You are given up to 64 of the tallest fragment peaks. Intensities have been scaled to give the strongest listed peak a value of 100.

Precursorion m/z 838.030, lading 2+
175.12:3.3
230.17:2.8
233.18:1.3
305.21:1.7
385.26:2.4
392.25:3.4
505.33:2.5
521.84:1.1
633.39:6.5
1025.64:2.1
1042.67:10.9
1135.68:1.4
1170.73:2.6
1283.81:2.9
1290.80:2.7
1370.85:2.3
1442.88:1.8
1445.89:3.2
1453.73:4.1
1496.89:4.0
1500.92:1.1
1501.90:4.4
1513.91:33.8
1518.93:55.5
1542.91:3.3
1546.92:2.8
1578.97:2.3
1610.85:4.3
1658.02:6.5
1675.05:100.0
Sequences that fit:
- [+304.2071]-SLQPQK[+304.2071]PLR, probability 0.99
Chemical formula: C63[13C]14H133N17[15N]4O19; Calculated mass: 1674.0438 Da; Bond coverage: 5 of 8; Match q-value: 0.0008; Protein's organism: Python bivittatus; Peptide ends: one end was not made by the enzyme; Residues whose order the peaks leave open: P4-K6, P7-L8
Peak identities:
175.12:3.3 [y1]
230.17:2.8 [unassigned]
233.18:1.3 [unassigned]
305.21:1.7 [cleaved tag]
385.26:2.4 [y3]
392.25:3.4 [b1]
505.33:2.5 [b2]
521.84:1.1 [y6++]
633.39:6.5 [b3]
1025.64:2.1 [y6-NH3]
1042.67:10.9 [y6]
1135.68:1.4 [unassigned]
1170.73:2.6 [y7]
1283.81:2.9 [y8]
1290.80:2.7 [b6]
1370.85:2.3 [unassigned]
1442.88:1.8 [unassigned]
1445.89:3.2 [unassigned]
1453.73:4.1 [unassigned]
1496.89:4.0 [unassigned]
1500.92:1.1 [unassigned]
1501.90:4.4 [unassigned]
1513.91:33.8 [unassigned]
1518.93:55.5 [unassigned]
1542.91:3.3 [unassigned]
1546.92:2.8 [unassigned]
1578.97:2.3 [unassigned]
1610.85:4.3 [unassigned]
1658.02:6.5 [unassigned]
1675.05:100.0 [precursor]

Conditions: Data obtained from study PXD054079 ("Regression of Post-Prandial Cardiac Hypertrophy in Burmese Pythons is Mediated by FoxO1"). This one is from Python bivittatus. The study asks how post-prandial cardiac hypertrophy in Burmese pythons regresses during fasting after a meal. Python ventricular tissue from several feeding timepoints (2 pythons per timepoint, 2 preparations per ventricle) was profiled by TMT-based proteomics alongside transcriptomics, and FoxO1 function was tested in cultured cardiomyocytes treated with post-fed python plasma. Experimental condition: material: heart ventricle tissue; mixed: pooled feeding timepoints (TMT multiplex). The peptides result from digestion with trypsin. The mass spectrometer was Q Exactive HF-X. Processing: isotope clusters collapsed and converted to charge 1; other peaks left as measured.